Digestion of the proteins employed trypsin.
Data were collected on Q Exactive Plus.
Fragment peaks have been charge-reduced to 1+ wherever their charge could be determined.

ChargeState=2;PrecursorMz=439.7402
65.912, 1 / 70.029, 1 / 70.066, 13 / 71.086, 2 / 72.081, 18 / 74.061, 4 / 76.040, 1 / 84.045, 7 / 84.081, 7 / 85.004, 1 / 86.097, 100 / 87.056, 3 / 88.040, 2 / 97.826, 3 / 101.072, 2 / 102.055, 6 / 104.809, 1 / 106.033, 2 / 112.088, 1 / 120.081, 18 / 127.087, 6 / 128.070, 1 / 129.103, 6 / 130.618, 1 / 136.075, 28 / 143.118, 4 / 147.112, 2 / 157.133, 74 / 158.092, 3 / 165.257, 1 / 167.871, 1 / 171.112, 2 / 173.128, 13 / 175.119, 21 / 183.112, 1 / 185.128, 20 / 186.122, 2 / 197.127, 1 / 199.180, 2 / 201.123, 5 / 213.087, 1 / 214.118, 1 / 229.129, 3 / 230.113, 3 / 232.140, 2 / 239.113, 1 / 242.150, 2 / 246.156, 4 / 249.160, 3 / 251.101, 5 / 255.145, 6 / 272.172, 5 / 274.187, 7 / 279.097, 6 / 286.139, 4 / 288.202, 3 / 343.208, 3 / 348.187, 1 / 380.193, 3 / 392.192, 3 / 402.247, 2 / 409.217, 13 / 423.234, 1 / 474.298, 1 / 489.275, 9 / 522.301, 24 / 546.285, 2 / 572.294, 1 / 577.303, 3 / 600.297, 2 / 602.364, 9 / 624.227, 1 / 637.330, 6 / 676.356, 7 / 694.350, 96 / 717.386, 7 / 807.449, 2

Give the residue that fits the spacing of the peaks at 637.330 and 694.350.
The spacing of 57.020 matches glycine (G), whose residue mass is 57.021.

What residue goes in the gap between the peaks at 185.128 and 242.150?
The residue matching the gap of 57.022 is glycine (G), residue mass 57.021.

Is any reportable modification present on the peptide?
Nope.

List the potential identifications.
ALGDLYAR
Est. probability: 99%

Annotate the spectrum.
* 86.097 = Imm-L/I
* 694.350 = y6
* 157.133 = a2
* 136.075 = Imm-Y
* 522.301 = y4
* 175.119 = y1
* 185.128 = b2
* 409.217 = y3
* 637.330 = y5
* 286.139 = int(LGD)
* 246.156 = y2
* 143.118 = int(LG-CO)
* 158.092 = y1-NH3
* 229.129 = y2-NH3
* 392.192 = y3-NH3
* 88.040 = Imm-D
* 171.112 = int(LG)
* 242.150 = b3
* 112.088 = Imm-R-NH3

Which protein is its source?
Putative NAD(P)H nitroreductase (ydjA, A0A2R4KQW2), residues 57 to 64; it is shared, with other genes numbering 4.

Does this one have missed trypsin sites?
Zero.

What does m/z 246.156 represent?
Peak m/z 246.156 -> y2: the last 2 residues (AR), charge 1+.